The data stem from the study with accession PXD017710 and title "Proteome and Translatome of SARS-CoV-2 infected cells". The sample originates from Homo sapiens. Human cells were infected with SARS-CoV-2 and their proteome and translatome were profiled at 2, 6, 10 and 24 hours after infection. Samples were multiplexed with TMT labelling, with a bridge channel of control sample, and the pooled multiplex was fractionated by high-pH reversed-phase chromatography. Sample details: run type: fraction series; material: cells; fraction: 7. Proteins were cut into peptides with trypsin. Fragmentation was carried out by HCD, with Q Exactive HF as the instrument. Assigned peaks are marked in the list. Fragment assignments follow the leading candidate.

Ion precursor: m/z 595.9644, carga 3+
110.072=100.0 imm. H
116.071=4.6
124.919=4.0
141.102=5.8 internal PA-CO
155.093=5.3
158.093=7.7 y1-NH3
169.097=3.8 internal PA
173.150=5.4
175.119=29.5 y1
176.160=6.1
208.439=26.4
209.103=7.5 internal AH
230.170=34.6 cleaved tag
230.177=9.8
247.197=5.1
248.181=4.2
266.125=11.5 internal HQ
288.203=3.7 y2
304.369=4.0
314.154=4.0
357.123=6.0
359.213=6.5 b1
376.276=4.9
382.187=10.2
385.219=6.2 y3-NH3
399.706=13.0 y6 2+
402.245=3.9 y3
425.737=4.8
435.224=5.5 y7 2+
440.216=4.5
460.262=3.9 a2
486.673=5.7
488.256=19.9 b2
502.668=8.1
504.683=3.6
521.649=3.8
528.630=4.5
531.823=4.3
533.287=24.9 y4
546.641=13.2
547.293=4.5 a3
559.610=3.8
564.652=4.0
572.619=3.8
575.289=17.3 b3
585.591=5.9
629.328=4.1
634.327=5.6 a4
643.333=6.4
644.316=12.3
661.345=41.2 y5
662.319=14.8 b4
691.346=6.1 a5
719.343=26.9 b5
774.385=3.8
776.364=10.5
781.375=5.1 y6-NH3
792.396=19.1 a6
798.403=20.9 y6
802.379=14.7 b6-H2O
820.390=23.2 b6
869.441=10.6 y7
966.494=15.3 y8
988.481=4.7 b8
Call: [TMT6plex]-EESSGTPAHQMNLR 99%
Elemental formula: C70[13C]4H121N22[15N]O26S
Precursor error: +2.0 ppm
Matched intensity: 71%
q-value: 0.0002
Protein match: Fermitin family homolog 2 (FERMT2, Q96AC1)
Species: Homo sapiens
Neutral mass: 1784.871 Da
Order not shown by the fragments: none